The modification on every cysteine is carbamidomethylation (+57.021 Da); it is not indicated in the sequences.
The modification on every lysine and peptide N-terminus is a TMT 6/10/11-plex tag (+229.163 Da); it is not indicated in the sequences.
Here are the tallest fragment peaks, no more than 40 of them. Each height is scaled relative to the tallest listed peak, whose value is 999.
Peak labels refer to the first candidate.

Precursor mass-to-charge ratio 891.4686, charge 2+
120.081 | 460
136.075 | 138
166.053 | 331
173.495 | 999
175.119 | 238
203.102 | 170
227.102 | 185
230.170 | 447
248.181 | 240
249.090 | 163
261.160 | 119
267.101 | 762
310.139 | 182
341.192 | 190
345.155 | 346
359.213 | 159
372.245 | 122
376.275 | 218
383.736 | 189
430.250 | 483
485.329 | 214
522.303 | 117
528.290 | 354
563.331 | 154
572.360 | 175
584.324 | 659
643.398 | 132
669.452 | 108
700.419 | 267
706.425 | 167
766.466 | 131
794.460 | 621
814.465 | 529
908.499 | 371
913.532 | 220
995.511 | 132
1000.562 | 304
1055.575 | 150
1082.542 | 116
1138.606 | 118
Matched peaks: 166.053 (y1), 267.101 (y2), 359.213 (b1), 430.250 (b2), 584.324 (b4), 794.460 (b6), 908.499 (b7), 1055.575 (b8), 203.102 (y2-CH4SO), 249.090 (y2-H2O), 1138.606 (b9-H2O), 766.466 (a6), 120.081 (immonium F), 230.170 (tag ion)
Peptide call: EAPGPINFTVFLTM(+15.99)
Certainty: 0.99
Molecular formula: C80[13C]4H129N16[15N]O23S | Backbone bonds with an ion: 8 of 13 | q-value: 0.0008 | Observed mass: 1780.923 Da | Order not fixed by the main ion series: P3-G4, P5-I6, T9-L12

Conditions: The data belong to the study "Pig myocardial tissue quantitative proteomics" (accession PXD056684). Origin (species): Sus scrofa domesticus. Recorded for this sample: strain: Large White; material: myocardial tissue. Cleavage enzyme: trypsin. Fragmentation: HCD; instrument: Orbitrap Fusion.